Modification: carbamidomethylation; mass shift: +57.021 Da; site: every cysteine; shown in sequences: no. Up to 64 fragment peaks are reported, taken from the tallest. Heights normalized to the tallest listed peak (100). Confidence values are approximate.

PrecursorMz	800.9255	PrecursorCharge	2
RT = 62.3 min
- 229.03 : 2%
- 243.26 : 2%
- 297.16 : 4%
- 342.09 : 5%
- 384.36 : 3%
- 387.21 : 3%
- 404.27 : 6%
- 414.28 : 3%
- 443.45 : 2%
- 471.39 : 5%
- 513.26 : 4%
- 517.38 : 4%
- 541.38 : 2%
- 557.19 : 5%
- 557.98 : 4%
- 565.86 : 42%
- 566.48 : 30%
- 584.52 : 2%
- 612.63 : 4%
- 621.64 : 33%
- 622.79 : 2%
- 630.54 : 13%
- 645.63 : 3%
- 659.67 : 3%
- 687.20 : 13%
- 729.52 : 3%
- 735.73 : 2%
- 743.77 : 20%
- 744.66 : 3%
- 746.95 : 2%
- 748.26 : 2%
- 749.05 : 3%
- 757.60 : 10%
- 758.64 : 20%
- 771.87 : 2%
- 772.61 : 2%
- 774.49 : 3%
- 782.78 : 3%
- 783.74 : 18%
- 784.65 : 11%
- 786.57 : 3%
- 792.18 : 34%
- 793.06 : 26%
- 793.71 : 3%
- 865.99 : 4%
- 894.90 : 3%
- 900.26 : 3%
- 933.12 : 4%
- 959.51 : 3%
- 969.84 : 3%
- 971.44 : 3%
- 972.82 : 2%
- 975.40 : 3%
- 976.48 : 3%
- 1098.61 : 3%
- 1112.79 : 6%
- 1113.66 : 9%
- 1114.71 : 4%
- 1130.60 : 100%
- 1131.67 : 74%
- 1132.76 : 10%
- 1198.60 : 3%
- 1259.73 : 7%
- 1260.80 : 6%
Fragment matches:
m/z 229.03: b2+
m/z 387.21: y3-NH3+
m/z 404.27: y3+
m/z 471.39: b4+
m/z 517.38: y4+
m/z 565.86: y10++
m/z 621.64: y11-H2O++
m/z 630.54: y5+
m/z 687.20: y12++
m/z 729.52: y6+
m/z 743.77: y13++
m/z 792.18: parent-H2O++
m/z 959.51: y8-NH3+
m/z 971.44: b9+
m/z 1112.79: y10-H2O+
m/z 1113.66: y10-NH3+
m/z 1114.71: y10-NH3+ 13C
m/z 1130.60: y10+
m/z 1131.67: y10+ 13C
m/z 1259.73: y11+
m/z 1260.80: y11+ 13C
Proposed peptides:
1) DLLEPGCSVLLNHK[+6.0201] (very strong)
Calculated mass: 1599.8386 Da
Precursor error: -1.3 ppm
Matched intensity: 63%
Protein match: 26S proteasome regulatory subunit 4 (Psmc1, P62192)
Position in protein: 142-155
Taxon: Mus musculus
Observed mass: 1599.836 Da
Order not fixed by the main ion series: P5-S8, N12-K14

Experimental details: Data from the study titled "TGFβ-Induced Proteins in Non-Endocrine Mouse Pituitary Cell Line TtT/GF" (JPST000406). The biological material was derived from Mus musculus. The peptides result from digestion with trypsin. Spectrometer: LTQ Orbitrap. MS2 resolution: low (0.5 m/z tolerance).